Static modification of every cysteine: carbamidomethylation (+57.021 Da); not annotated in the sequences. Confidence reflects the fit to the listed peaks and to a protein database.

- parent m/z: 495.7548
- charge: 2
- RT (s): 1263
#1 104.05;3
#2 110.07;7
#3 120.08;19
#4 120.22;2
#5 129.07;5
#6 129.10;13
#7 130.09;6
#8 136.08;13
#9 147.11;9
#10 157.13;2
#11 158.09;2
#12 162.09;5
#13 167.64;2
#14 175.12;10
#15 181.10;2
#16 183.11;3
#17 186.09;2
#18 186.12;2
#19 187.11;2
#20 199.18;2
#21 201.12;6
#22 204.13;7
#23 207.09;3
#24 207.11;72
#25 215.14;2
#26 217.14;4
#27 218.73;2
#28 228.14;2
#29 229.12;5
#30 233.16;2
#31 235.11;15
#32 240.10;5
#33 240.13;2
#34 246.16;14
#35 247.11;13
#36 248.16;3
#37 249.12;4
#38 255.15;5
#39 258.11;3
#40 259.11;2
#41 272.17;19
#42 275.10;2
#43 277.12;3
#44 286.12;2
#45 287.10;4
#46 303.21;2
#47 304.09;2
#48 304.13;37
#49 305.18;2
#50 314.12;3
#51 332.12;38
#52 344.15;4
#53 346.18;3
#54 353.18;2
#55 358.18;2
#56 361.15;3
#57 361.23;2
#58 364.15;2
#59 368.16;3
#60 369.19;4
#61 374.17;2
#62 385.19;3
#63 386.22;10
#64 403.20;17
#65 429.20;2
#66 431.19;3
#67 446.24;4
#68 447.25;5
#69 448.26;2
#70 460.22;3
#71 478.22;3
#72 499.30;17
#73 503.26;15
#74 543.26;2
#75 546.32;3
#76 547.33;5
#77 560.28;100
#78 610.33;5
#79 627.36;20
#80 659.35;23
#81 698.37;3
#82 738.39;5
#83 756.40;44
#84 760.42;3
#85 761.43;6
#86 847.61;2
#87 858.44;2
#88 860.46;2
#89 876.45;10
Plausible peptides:
#1 SFEQLNPR	99%
PTMs: none
Molecular formula: C43H67N13O14
Calculated mass: 989.4930 Da
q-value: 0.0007
Ions assigned: 207.11 a2 | 756.40 y6 | 627.36 y5 | 272.17 y2 | 120.08 imm(F) | 499.30 y4 | 235.11 b2 | 175.12 y1 | 386.22 y3 | 610.33 y5-NH3 | 255.15 y2-NH3 | 738.39 y6-H2O | 369.19 y3-NH3 | 158.09 y1-NH3 | 364.15 b3

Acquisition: Protease used: trypsin. The spectra were recorded with HCD fragmentation.